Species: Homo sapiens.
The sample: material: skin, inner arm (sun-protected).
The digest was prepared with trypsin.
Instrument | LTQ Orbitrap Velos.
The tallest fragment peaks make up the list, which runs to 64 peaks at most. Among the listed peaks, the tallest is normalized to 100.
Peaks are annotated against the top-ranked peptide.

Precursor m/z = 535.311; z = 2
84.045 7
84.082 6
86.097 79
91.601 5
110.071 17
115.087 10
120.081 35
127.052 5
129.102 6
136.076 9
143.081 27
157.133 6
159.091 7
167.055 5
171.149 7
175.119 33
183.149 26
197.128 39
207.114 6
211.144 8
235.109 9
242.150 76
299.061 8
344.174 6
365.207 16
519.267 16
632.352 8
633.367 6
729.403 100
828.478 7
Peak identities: 729.403 -> y6; 86.097 -> L/I immonium; 242.150 -> b3; 197.128 -> internal VP; 175.119 -> y1; 143.081 -> b2; 183.149 -> internal PL-CO; 519.267 -> y4; 365.207 -> y6++; 115.087 -> a2; 632.352 -> y5; 211.144 -> internal PL; 828.478 -> y7; 159.091 -> W immonium; 344.174 -> y2-NH3
Peptide call: AAVVPLGTWR
ID confidence: 0.99
Competing matches: none
PTMs: none
Backbone bonds with an ion: 6 of 9
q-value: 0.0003
Precursor neutral mass: 1068.607 Da
Order not shown by the fragments: G7-W9